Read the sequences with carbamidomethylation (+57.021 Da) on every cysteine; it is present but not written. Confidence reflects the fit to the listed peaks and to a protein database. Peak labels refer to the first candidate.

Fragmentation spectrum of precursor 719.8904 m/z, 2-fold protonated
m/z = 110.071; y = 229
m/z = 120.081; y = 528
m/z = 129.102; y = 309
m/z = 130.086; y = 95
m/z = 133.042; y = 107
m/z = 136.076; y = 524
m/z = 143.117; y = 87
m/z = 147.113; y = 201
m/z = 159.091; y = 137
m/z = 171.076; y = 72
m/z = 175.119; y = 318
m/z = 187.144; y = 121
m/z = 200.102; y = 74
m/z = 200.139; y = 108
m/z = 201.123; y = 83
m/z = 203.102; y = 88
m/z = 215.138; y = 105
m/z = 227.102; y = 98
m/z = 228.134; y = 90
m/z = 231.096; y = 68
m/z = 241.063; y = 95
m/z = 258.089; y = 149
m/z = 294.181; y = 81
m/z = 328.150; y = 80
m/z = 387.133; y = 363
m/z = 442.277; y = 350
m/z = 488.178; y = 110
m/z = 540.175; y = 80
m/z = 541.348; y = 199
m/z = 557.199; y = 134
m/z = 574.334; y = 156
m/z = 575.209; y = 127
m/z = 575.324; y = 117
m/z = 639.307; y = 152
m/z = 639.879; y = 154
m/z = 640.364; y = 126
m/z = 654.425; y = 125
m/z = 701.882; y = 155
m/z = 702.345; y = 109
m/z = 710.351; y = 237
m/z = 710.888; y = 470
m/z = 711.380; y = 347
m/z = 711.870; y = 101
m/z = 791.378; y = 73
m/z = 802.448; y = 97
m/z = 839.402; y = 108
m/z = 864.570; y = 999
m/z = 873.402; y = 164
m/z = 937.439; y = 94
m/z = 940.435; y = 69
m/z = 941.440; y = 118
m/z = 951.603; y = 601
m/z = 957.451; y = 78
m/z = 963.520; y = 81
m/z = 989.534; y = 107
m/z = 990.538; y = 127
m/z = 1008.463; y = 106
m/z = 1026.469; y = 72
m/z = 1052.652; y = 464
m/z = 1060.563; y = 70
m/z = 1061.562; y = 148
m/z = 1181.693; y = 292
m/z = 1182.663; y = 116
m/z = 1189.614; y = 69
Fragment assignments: 864.57 (y8) | 951.60 (y9) | 710.89 (p-H2O++) | 1052.65 (y10) | 387.13 (b3) | 442.28 (y4) | 711.38 (p-NH3++) | 175.12 (y1) | 1181.69 (y11) | 541.35 (y5) | 639.88 (y12++) | 258.09 (b2) | 557.20 (b5-H2O) | 575.21 (b5) | 654.43 (y6) | 488.18 (b4) | 133.04 (a1) | 227.10 (int. PE) | 203.10 (int. ET-CO) | 328.15 (int. PET) | 231.10 (int. ET)
Suggested sequence: CPETSPLLVGPLR
Reliability: 99%
PTMs: only the fixed ones | Calculated monoisotopic mass: 1437.7650 Da | Cleavages seen: 9 of 12 | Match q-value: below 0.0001 | Taxon: Scophthalmus maximus | Precursor neutral mass: 1437.766 Da | Stretches of unproven order: P6-L7, G10-L12

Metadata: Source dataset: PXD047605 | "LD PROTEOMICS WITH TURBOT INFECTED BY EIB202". Species sampled: Scophthalmus maximus. Sample details: material: liver lipid droplets; time: 48 hours post-injection; treatment: PBS injection (control). The digesting enzyme was trypsin. For these measurements the instrument was Q Exactive HF and fragmentation was done by HCD.